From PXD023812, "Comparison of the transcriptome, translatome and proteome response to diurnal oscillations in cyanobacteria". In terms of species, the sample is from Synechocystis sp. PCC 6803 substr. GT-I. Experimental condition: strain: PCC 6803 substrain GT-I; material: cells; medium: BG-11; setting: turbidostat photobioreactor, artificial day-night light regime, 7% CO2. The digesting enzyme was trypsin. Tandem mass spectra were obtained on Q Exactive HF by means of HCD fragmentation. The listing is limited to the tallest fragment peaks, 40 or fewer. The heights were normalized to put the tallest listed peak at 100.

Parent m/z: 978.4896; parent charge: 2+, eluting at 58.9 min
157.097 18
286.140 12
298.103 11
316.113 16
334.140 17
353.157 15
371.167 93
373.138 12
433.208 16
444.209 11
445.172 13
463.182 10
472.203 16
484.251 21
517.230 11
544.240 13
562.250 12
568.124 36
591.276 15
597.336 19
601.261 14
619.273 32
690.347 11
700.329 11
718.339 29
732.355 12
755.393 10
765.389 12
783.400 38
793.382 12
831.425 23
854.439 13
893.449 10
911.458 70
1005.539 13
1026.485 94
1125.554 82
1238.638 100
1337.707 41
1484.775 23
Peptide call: GVEGEFVLVDGAGELIHSQ, probability 99%
Modified residues: none
Elemental formula: C86H134N22O30
Precursor error: +0.5 ppm
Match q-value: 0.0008
Protein match: Sll1891 protein (sll1891, P74109)
Residues: 103-121
Protein's organism: Synechocystis sp.
Neutral mass: 1954.965 Da
Cleavage: one end was not made by the enzyme
Peaks accounted for:
157.097 18 b2
286.140 12 b3
298.103 11 int EGE-H2O
316.113 16 int EGE
334.140 17 int GEF
353.157 15 y3-H2O
371.167 93 y3
373.138 12 unknown
433.208 16 int GEFV
444.209 11 a5
445.172 13 unknown
463.182 10 int EGEF
472.203 16 b5
484.251 21 y4
517.230 11 unknown
544.240 13 unknown
562.250 12 unknown
568.124 36 unknown
591.276 15 a6
597.336 19 y5
601.261 14 b6-H2O
619.273 32 b6
690.347 11 a7
700.329 11 b7-H2O
718.339 29 b7
732.355 12 unknown
755.393 10 unknown
765.389 12 y7-H2O
783.400 38 y7
793.382 12 unknown
831.425 23 b8
854.439 13 y8
893.449 10 y9-H2O
911.458 70 y9
1005.539 13 unknown
1026.485 94 y10
1125.554 82 y11
1238.638 100 y12
1337.707 41 y13
1484.775 23 y14